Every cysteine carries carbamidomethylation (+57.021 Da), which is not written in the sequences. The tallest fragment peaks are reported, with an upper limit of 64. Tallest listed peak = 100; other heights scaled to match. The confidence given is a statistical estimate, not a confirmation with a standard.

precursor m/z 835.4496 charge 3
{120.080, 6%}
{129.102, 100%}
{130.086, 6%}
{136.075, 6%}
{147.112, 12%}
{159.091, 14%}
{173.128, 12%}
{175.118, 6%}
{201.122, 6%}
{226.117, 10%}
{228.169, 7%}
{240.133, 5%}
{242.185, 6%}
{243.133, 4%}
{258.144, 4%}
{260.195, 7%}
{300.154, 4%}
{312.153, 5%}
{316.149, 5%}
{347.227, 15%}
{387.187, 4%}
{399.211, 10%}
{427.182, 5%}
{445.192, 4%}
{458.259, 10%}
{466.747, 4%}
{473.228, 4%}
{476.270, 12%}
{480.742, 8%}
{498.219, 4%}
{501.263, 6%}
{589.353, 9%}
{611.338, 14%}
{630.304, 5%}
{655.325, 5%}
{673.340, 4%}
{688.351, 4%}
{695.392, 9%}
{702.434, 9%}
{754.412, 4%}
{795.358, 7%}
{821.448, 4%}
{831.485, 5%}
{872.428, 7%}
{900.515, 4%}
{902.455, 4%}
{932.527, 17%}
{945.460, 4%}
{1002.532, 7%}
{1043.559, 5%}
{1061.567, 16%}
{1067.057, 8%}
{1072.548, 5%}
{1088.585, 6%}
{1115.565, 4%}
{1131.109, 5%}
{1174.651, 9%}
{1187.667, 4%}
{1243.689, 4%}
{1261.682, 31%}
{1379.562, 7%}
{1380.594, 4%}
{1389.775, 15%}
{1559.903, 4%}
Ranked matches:
#1 (+43.01)-SLKEESVEAVKSLETEILESLK | firm
Theoretical neutral mass: 2503.3269 Da
Precursor error: +0.0 ppm
From protein: Nestin (NES, P48681)
Residues: 809-830
Species: Homo sapiens
Neutral mass: 2503.327 Da
Residues whose order the peaks leave open: S1-L2, S6-E8, A9-V10
Annotation:
129.10  y1-H2O
130.09  y1-NH3
147.11  y1
173.13  internal-SL-CO
201.12  internal-SL
226.12  b2-H2O
228.17  internal-VK
240.13  internal-KE-H2O
242.19  y2-H2O
243.13  internal-LE
258.14  internal-KE
260.20  y2
300.15  internal-VEA
316.15  internal-ESV
347.23  y3
387.19  internal-KEE
445.19  internal-EESV
458.26  y4-H2O
473.23  b8²⁺
476.27  y4
501.26  b4
589.35  y5
630.30  b5
695.39  y12²⁺
702.43  y6
831.49  y7
932.53  y8
945.46  b8
1002.53  y18²⁺
1043.56  y9-H2O
1061.57  y9
1067.06  y19²⁺
1115.57  b10
1131.11  y20²⁺
1174.65  y10
1261.68  y11
1389.78  y12

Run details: Sample organism: Homo sapiens. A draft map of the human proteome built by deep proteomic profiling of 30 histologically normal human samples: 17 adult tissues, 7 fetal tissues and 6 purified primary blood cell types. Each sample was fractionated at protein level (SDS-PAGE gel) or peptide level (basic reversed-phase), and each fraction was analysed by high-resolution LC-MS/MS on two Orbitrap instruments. Conditions of this sample: clinical group: histologically normal; time: fetal; material: heart; extract: basic reversed-phase peptide fractionation; method: basic reversed-phase fractionation, LTQ Orbitrap Elite; fraction: 05. enzyme=trypsin. The data were collected using HCD fragmentation.